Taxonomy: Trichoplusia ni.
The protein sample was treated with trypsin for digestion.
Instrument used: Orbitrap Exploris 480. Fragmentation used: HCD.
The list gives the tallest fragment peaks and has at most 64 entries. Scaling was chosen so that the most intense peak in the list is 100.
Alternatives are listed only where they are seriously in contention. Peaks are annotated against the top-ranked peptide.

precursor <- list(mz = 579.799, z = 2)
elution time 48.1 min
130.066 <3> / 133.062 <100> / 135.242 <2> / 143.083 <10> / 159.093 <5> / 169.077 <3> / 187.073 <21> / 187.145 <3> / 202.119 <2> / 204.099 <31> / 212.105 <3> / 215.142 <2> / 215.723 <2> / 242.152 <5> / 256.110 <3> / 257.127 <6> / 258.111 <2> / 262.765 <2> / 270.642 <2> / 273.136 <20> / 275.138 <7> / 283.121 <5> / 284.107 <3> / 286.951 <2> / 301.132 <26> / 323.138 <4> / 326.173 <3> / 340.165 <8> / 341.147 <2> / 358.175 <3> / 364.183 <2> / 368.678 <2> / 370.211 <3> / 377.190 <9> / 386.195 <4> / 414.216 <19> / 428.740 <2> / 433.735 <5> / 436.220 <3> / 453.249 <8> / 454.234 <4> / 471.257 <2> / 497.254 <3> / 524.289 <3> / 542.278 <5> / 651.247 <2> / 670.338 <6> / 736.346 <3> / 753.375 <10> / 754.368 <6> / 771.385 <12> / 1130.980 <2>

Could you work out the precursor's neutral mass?
M = (m/z − 1.00728) × 2 = 1157.583 Da.

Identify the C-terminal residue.
It is asparagine (N).

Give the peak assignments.
133.062 y1
143.083 internal-AA
159.093 W immonium
187.073 y2-NH3
187.145 internal-TI-CO
204.099 y2
215.142 internal-TI
242.152 internal-IQ
257.127 y3-H2O
258.111 y3-NH3
273.136 a2
275.138 y3
283.121 b2-H2O
284.107 b2-NH3
301.132 b2
340.165 internal-QQT-H2O
358.175 internal-QQT
370.211 y4-H2O
414.216 b3
471.257 y5-H2O
542.278 b4
670.338 b5
753.375 b6-H2O
771.385 b6

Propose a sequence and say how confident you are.
NWIQQTIAAN
Probability correct: 0.99
Close rivals: nothing close